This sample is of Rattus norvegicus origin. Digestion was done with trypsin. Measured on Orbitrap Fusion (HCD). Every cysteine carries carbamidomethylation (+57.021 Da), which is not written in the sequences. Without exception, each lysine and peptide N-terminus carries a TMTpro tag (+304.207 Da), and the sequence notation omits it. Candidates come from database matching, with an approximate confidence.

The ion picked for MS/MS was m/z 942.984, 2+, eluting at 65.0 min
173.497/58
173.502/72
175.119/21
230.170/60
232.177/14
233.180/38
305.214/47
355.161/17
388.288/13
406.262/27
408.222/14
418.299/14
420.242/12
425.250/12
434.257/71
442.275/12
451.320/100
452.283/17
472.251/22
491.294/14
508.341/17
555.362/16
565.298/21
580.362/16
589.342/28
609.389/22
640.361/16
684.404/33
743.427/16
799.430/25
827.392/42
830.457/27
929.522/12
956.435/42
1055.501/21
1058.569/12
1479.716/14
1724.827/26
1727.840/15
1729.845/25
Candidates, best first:
- EMFDEVSYEK (99%)
Mods: only the fixed ones
Chemical formula: C72[13C]14H131N13[15N]4O27S
Theoretical neutral mass: 1883.9472 Da
Bonds covered: 8 of 9
Protein: Endoplasmic reticulum aminopeptidase 1 (Erap1, Q9JJ22)
Location: 420-429
Organism: Rattus norvegicus
Assigned peaks: whole tag 305.214; a1 406.262; b1 434.257; y1 451.320; b2 565.298; y2 580.362; y3 743.427; b4 827.392; y4 830.457; y5 929.522; b5 956.435; b6 1055.501; y6 1058.569
Looks chimeric with: TSFSVGSDDELGPIR/2 at m/z 942.49, with y1 175.119; y4 442.275; y5 555.362; b3 640.361; y6 684.404; y7 799.430